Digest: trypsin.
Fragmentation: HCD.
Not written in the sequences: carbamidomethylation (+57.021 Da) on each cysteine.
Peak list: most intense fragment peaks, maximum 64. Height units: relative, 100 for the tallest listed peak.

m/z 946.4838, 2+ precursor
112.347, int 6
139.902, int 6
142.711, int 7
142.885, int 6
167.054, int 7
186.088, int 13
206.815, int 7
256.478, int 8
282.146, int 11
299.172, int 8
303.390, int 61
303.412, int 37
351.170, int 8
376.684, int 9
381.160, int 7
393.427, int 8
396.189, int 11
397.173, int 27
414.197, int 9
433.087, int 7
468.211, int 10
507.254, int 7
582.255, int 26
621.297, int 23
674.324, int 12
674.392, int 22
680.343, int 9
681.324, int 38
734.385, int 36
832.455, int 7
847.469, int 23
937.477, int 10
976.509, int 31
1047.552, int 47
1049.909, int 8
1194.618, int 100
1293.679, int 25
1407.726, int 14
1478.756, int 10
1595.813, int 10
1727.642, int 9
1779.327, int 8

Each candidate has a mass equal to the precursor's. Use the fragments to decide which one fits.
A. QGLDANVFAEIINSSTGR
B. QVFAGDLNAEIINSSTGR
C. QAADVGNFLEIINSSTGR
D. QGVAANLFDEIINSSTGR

A, peptide QGLDANVFAEIINSSTGR. Series b and y, matched ions: 13 for A, 6 for B, 6 for C and 6 for D.

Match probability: 0.99
Matched peaks: 1194.618 is y11, 1047.552 is y10, 681.324 is b7-NH3, 734.385 is y7, 976.509 is y9, 397.173 is b4-NH3, 582.255 is b6-NH3, 1293.679 is y12, 621.297 is y6, 847.469 is y8, 1407.726 is y13, 186.088 is b2, 396.189 is b4-H2O, 282.146 is b3-NH3, 937.477 is parent-H2O(2+), 468.211 is b5-NH3, 1478.756 is y14, 680.343 is b7-H2O, 414.197 is b4, 299.172 is b3, 507.254 is y5